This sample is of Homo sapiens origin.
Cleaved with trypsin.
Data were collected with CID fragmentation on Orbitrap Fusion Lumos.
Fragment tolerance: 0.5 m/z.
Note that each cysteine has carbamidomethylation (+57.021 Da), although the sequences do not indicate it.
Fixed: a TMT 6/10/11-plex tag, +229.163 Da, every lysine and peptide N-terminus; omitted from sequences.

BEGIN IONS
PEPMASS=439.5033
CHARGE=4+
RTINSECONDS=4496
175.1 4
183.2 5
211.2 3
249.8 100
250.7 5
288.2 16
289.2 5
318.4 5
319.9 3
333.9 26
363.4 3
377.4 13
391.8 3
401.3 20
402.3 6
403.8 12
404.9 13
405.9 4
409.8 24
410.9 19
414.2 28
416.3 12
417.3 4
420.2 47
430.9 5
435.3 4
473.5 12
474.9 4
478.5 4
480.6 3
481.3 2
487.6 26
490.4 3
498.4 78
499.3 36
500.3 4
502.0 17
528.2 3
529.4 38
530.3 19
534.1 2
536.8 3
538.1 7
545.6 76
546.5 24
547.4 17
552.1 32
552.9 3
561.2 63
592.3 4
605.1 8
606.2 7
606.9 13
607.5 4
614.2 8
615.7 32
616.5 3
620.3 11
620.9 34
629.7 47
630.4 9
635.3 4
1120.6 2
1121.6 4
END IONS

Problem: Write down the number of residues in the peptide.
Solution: The peptide has 13 residues.

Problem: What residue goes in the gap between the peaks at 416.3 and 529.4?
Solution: The spacing comes out at 113.1. That corresponds to leucine or isoleucine (L/I), residue mass 113.1.

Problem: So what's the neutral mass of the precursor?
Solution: 1753.984 Da; that is (m/z − 1.00728) times 4.

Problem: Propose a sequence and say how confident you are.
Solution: SVLHSGYFHPLLR
Posterior probability: 99%

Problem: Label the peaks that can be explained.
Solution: 175.1 [y1+ +R] | 288.2 [y2+ +L] | 401.3 [y3+ +L] | 498.4 [y4+ +P] | 249.8 [y4++] | 635.3 [y5+ +H] | 318.4 [y5++] | 391.8 [y6++ +F] | 473.5 [y7++ +Y] | 502.0 [y8++ +G] | 545.6 [y9++ +S] | 614.2 [y10++ +H] | 409.8 [y10+++] | 416.3 [b2+ +SV] | 529.4 [b3+ +L] | 333.9 [b4++ +H] | 377.4 [b5++ +S] | 487.6 [b7++ +GY] | 1120.6 [b8+ +F] | 561.2 [b8++] | 629.7 [b9++ +H] | 420.2 [b9+++] | 481.3 [y4-NH3+] | 552.1 [b8-H2O++] | 620.3 [b9-H2O++] | 402.3 [y3+ 13C] | 417.3 [b2+ 13C]

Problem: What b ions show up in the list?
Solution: b2, b3, b4, b5, b7, b8 and b9.